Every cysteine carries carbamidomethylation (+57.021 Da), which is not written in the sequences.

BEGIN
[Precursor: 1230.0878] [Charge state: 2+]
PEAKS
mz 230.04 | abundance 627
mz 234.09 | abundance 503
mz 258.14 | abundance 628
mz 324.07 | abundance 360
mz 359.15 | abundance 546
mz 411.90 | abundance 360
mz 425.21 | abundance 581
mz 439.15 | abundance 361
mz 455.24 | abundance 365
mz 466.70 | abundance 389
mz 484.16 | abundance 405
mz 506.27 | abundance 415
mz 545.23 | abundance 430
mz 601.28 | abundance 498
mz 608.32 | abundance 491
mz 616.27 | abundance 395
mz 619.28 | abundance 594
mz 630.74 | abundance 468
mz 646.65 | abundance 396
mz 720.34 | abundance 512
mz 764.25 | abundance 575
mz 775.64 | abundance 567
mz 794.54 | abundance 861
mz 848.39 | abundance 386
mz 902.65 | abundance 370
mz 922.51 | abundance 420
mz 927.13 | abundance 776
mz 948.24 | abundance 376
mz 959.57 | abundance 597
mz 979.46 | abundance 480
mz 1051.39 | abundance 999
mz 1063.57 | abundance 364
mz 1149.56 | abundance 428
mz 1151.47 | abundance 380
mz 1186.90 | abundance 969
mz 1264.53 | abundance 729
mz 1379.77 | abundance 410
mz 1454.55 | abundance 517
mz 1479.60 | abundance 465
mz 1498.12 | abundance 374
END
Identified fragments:
234.09  y2+
720.34  y6+
848.39  y7+
979.46  y8+
1149.56  y10+
1264.53  y11+
1479.60  y14+
506.27  b4+
619.28  b5+
359.15  b3-H2O+
601.28  b5-H2O+
Candidates, best first:
#1 FTQELVDFGASDVAMKDEEISK | probable, 90%
Chemical formula: C107H167N25O39S | Cleavages seen: 9 of 21 | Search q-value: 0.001 | Source protein: Phosphate-binding protein (Tery_3537, Q10YQ0) | Location: 83-104 | Protein's organism: Trichodesmium erythraeum | Observed mass: 2458.161 Da

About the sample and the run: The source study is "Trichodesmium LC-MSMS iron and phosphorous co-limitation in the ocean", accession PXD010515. The analysed material came from Trichodesmium erythraeum IMS101. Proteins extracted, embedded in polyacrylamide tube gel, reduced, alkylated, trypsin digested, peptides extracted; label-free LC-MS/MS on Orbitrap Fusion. The sample: strain: IMS101. Digestion protease: trypsin. Measured on Orbitrap Fusion. The fragment scans are low resolution (about ±0.5 m/z).